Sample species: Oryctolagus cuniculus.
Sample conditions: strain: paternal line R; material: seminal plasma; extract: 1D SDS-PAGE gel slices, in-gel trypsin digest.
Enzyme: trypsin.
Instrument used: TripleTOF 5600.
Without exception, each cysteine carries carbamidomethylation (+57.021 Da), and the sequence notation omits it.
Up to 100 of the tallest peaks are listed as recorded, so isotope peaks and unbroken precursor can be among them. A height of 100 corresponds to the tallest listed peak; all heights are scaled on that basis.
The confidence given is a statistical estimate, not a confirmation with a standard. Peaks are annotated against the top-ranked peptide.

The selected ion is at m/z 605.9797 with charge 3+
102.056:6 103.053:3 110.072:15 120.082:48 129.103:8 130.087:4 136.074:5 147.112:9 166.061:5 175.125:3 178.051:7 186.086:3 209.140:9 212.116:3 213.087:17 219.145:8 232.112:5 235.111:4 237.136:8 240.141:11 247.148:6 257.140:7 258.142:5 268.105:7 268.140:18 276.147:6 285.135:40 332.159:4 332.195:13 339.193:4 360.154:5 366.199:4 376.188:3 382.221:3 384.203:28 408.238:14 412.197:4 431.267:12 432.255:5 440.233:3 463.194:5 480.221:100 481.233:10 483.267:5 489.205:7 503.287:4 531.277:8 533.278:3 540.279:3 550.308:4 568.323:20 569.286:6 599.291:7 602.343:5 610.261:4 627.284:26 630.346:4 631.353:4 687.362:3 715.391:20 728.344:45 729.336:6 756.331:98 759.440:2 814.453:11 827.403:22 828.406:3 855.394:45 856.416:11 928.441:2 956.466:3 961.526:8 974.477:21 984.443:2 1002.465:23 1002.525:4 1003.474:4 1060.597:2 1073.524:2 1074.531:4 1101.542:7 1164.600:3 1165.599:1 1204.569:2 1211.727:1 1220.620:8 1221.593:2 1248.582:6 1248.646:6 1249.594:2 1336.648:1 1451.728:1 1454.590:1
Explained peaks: y(1) +K (147.112), y(3) +GQ (332.195), y(4) +V (431.267), y(5) +H (568.323), y(6) +F (715.391), y(7) +V (814.453), y(8) +F (961.526), y(9) +V (1060.597), y(12) +DFE (1451.728), b(2) +[Gln->pyro-Glu]-QR (268.140), b(4) +PD (480.221), b(5) +F (627.284), b(6) +E (756.331), b(7) +V (855.394), b(8) +F (1002.465), b(9) +V (1101.542), b(10) +F (1248.582), y(1)-H2O (129.103), y(1)-NH3 (130.087), y(5)-NH3++ (276.147), b(4)-NH3 (463.194), b(5)-NH3 (610.261), b(8)-H2O (984.443), a(2) (240.141), a(5) (599.291), a(7) (827.403), a(8) (974.477), int. GQ (186.086), int. HV-CO (209.140), int. PD (213.087), int. HV (237.136), int. FH-CO (257.140), int. FH (285.135), int. PDF (360.154), int. FEV (376.188), int. VFH (384.203), int. VFHV (483.267), imm(E) (102.056), imm(H) (110.072), imm(F) (120.082), a(7) iso1 (828.406), b(8) iso1 (1003.474), b(10) iso1 (1249.594)
Call: [Gln->pyro-Glu]-QRPDFEVFVFHVGQK, 99%
Chemical formula: C86H122N22O22
Backbone bonds with an ion: 12 of 14
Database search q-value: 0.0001
Species: Oryctolagus cuniculus
Observed mass: 1814.917 Da